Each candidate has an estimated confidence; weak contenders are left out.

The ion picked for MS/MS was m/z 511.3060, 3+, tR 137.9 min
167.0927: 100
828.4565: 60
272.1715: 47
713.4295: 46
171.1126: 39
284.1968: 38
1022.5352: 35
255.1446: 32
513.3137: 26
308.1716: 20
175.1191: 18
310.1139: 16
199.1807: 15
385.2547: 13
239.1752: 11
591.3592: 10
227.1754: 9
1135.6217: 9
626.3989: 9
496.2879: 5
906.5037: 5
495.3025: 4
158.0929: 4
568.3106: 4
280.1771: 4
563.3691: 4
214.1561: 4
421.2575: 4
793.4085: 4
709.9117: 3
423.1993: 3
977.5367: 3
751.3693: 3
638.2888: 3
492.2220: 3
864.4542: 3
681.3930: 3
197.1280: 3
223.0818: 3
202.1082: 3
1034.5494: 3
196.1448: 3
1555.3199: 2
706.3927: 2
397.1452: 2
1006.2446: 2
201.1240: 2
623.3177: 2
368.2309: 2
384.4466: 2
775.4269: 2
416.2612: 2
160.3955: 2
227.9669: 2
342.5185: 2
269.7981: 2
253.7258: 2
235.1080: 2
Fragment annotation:
158.0929  y1-NH3
171.1126  b2
175.1191  y1
199.1807  internal LL-CO
201.1240  internal SI
227.1754  internal LL
255.1446  y2-NH3
272.1715  y2
280.1771  internal LH[+57.0215]-CO
284.1968  b3
308.1716  internal LH[+57.0215]
310.1139  internal H[+57.0215]D
368.2309  y3-NH3
385.2547  y3
397.1452  internal H[+57.0215]DS
421.2575  internal LLH[+57.0215]
423.1993  internal LH[+57.0215]D
495.3025  y4-H2O
496.2879  y4-NH3
513.3137  y4
568.3106  y9++
626.3989  y5
681.3930  y11++
709.9117  y12++
713.4295  y6
828.4565  y7
906.5037  b8
1022.5352  y8
1135.6217  y9
Best match: LGLLLH[+57.0215]DSIQIPR [90%]
Chemical formula: C69H118N20O19
Theoretical neutral mass: 1530.8882 Da
Precursor mass error: +5.2 ppm
Intensity explained: 72%
Bonds covered: 12 of 12
Precursor neutral mass: 1530.896 Da
Residues the ladder does not order: none

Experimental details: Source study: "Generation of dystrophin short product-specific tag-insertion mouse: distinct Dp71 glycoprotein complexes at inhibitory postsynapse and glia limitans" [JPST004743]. Source species: Mus musculus. Anti-HA immunoprecipitation of Dp71 complexes from adult mouse brain tissue; LC-MS/MS on a Q Exactive. Digestion protease: trypsin. Data were collected with HCD fragmentation on Q Exactive.